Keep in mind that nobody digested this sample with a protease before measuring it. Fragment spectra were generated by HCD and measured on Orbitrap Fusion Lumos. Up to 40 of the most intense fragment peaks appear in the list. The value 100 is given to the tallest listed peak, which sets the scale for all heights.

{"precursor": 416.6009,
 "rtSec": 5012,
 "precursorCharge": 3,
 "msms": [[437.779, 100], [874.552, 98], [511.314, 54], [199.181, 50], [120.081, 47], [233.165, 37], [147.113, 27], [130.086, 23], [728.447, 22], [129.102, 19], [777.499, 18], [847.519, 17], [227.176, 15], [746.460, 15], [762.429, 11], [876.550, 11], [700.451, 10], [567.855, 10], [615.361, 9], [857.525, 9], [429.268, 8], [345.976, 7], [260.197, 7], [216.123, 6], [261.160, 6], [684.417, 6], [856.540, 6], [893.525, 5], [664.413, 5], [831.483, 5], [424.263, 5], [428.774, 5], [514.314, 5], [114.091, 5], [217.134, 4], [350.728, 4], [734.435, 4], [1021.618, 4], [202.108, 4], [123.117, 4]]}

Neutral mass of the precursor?
1246.781 Da, from (m/z − 1.00728) × 3.

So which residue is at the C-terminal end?
Lysine, i.e. K.

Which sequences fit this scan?
  ILFPLRFTLK	0.99

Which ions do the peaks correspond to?
F immonium at 120.081, y1-H2O at 129.102, y1-NH3 at 130.086, y1 at 147.113, a2 at 199.181, b2 at 227.176, internal-LF-CO at 233.165, y2 at 260.197, internal-LF at 261.160, y7-H2O^2+ at 428.774, y7-NH3^2+ at 429.268, y7^2+ at 437.779, y8^2+ at 511.314, internal-FPLR at 514.314, y9^2+ at 567.855, internal-PLRFT at 615.361, y5 at 664.413, internal-PLRFTL at 728.447, y6 at 777.499, y7-H2O at 856.540, y7-NH3 at 857.525, y7 at 874.552, y8 at 1021.618

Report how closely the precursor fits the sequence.
m/z calculated: 416.6007. Resulting error: +0.6 ppm.